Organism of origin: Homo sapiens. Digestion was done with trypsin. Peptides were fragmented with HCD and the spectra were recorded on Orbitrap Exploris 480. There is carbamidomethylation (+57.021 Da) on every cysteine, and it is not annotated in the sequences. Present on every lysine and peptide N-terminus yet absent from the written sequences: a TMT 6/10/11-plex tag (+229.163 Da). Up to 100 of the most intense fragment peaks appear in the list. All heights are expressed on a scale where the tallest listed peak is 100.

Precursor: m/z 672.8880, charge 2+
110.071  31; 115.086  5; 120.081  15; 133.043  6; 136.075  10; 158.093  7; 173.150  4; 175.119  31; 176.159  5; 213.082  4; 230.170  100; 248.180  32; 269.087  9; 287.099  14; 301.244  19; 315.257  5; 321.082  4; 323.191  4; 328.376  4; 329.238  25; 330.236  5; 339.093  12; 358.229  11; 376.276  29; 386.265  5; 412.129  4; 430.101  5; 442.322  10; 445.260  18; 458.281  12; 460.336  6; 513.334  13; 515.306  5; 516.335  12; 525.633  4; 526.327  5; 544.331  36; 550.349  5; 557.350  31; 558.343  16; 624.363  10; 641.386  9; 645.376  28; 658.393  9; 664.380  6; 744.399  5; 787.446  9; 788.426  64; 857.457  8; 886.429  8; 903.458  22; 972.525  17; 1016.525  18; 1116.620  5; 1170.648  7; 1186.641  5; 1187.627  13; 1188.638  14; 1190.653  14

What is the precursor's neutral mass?
1343.761 Da, from (m/z − 1.00728) × 2.

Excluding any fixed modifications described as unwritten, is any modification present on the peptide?
Yes. To report: deamidation on N3.

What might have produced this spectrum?
VLN[Deamidated]TEANVVR (prob. 0.99)

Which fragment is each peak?
230.170 [cleaved tag]; 788.426 [y7+]; 557.350 [b3+]; 175.119 [y1+]; 329.238 [b1+]; 903.458 [y8+]; 301.244 [a1+]; 1016.525 [y9+]; 972.525 [b7+]; 558.343 [y5+]; 442.322 [b2+]; 787.446 [b5+]; 658.393 [b4+]; 886.429 [y8-NH3+]; 1170.648 [b9+]; 158.093 [y1-NH3+]; 664.380 [precursor-NH3++]

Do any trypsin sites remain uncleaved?
No, none.

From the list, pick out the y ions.
y1, y5, y7, y8 and y9.

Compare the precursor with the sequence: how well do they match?
Error +0.2 ppm vs. calculated m/z 672.8879.

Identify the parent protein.
Sulfhydryl oxidase 1 (QSOX1, O00391), residues 218 to 227.